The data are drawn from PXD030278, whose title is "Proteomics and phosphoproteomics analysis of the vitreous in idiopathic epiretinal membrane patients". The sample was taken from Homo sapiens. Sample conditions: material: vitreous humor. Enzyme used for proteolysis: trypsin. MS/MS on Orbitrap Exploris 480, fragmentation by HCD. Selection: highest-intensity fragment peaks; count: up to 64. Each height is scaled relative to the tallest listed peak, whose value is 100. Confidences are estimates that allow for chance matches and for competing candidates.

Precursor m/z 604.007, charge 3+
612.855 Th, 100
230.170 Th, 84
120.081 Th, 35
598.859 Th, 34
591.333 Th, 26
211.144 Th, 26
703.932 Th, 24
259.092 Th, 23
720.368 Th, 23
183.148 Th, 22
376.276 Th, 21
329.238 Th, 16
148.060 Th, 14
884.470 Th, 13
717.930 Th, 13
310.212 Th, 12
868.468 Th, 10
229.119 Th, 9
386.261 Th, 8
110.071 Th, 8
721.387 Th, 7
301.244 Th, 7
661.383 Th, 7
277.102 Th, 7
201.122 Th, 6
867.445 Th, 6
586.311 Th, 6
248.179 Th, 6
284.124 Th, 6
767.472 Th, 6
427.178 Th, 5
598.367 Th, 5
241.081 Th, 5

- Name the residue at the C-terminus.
  That is glutamate (E).

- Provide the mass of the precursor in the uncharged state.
  Neutral mass: 1808.999 Da; formula: (m/z − 1.00728) × 3.

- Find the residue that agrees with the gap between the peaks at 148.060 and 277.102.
  The gap amounts to 129.042; the matching residue is glutamate (E) at residue mass 129.043.

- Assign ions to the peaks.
  148.060 = y1 +E | 277.102 = y2 +E | 586.311 = y5 +PLV | 329.238 = b1 +[TMT6plex]-V | 591.333 = b3 +FD | 720.368 = b4 +E | 867.445 = b5 +F | 612.855 = b6^2 +K[TMT6plex] | 661.383 = b7^2 +P | 717.930 = b8^2 +L | 259.092 = y2-H2O | 301.244 = a1 | 183.148 = internal-PL-CO | 201.122 = internal-VE-CO | 211.144 = internal-PL | 229.119 = internal-VE | 310.212 = internal-PLV | 120.081 = imm(F) | 230.170 = cleaved tag

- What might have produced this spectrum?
  [TMT6plex]-VFDEFK[TMT6plex]PLVEE
How sure: firm, 99%

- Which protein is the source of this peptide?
  Albumin (ALB, P02768), residues 397 to 407.

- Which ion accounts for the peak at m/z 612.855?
  m/z 612.855 represents b6^2, namely the first 6 residues (VFDEFK), charge 2+.